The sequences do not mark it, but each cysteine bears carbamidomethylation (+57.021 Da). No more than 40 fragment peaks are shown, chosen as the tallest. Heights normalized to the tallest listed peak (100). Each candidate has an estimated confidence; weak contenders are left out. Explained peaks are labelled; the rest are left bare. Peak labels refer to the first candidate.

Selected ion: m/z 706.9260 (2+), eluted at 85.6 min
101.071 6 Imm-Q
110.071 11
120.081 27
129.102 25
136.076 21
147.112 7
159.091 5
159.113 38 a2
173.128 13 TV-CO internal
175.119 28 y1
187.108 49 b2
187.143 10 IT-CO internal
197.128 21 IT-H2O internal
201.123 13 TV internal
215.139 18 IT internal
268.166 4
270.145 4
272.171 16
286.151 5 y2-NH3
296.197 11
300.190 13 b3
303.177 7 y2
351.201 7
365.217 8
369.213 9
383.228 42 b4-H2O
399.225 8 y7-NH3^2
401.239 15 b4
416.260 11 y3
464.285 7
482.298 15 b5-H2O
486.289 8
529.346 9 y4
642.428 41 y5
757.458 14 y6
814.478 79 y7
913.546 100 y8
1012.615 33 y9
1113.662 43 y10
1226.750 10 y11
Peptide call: SVITVVGDLLLQR (99%)
PTMs: none | Calculated mass: 1411.8399 Da | Precursor mass error: -1.7 ppm | Explained intensity: 79% | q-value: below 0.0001 | Measured neutral mass: 1411.837 Da | Residues whose order the peaks leave open: S1-V2

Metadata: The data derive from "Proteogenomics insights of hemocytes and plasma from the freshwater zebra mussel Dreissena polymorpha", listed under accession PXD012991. Sample organism: Dreissena polymorpha. For digestion, trypsin was used. MS instrument: Q Exactive.